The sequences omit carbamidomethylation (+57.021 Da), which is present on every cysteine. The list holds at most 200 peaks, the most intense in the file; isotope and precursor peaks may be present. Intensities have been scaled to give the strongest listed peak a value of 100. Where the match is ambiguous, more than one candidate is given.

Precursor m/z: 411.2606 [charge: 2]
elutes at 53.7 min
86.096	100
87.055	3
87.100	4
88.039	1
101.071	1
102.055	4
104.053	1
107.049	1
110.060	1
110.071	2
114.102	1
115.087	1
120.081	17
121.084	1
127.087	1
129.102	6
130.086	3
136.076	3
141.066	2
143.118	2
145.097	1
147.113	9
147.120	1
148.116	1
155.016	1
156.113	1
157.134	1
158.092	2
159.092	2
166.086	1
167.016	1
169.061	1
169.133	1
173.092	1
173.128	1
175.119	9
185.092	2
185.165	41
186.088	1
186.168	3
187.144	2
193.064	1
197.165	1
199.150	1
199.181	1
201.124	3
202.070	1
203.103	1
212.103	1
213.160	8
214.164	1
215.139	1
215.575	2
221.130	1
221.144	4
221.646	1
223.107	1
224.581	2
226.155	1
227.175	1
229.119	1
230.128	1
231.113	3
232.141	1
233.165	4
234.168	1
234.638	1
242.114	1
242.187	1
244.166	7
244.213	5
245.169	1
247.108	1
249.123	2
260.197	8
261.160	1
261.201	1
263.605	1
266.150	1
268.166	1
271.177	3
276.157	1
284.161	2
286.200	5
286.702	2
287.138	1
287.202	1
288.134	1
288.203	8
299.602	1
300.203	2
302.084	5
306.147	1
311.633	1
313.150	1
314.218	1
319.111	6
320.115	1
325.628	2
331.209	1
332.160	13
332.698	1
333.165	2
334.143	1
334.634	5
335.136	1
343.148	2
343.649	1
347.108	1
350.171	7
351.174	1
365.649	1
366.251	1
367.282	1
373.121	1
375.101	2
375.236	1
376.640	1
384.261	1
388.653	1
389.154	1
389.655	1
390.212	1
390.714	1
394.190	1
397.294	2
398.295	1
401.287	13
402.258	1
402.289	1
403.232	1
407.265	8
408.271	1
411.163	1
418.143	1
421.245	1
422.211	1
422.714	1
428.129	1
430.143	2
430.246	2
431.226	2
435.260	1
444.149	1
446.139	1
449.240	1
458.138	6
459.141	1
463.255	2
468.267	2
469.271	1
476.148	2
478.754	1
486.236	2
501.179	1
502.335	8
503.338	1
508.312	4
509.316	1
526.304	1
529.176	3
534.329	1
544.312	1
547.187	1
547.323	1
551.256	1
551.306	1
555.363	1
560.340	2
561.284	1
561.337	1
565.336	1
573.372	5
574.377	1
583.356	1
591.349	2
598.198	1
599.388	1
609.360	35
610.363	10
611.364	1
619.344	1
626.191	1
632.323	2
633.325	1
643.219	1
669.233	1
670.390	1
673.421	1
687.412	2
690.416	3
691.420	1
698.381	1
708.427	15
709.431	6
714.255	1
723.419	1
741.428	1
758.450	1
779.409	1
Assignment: IVTTFLK (confident, 99%)
Modified residues: none
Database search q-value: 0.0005
Protein match: F-actin-capping protein subunit alpha (EHI_033740, C4M3N6)
Protein positions: 10-16
Species: Entamoeba histolytica
Precursor neutral mass: 820.507 Da
Peak assignments: 86.096 Imm-L/I, 185.165 a2, 609.360 y5, 120.081 Imm-F, 708.427 y6, 332.160 TTF-18 internal, 610.363 y5 M+1, 147.113 y1, 213.160 b2, 407.265 y3, 260.197 y2, 350.171 TTF internal, 129.102 y1-18, 709.431 y6 M+1, 508.312 y4, 87.100 Imm-L/I M+1, 233.165 FL-28 internal, 690.416 y6-18, 201.124 VT internal, 130.086 y1-17, 231.113 TF-18 internal, 186.168 a2 M+1, 463.255 TTFL internal, 185.092 TT-18 internal, 249.123 TF internal, 333.165 TTF-18 internal M+1, 591.349 y5-18, 242.187 y2-18, 203.103 TT internal, 261.160 FL internal, 173.128 VT-28 internal, 121.084 Imm-F M+1, 408.271 y3 M+1, 544.312 b5-18, 691.420 y6-18 M+1, 449.240 VTTF internal, 261.201 y2 M+1, 351.174 TTF internal M+1, 234.168 FL-28 internal M+1, 509.316 y4 M+1, 611.364 y5 M+2, 221.130 TF-28 internal, 402.258 precursor-18^2, 214.164 b2 M+1, 148.116 y1 M+1

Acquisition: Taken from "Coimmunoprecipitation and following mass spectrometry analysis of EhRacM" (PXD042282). The sample was taken from Entamoeba histolytica HM-1:IMSS. DSP crosslinking, anti-HA agarose immunoprecipitation, HA-peptide elution; SP3 cleanup, reduction/alkylation, on-bead trypsin digestion; nanoLC C18 reverse-phase, Orbitrap Fusion Lumos DDA with HCD; Mascot/Scaffold search. Sample conditions: strain: HM-1:IMSS; material: trophozoites; genotype: empty vector (pEhEx-HA mock); treatment: DSP crosslinking; medium: BIS medium; extract: anti-HA co-immunoprecipitation eluate. Enzymatic digestion was performed using trypsin. Instrument: Orbitrap Fusion Lumos.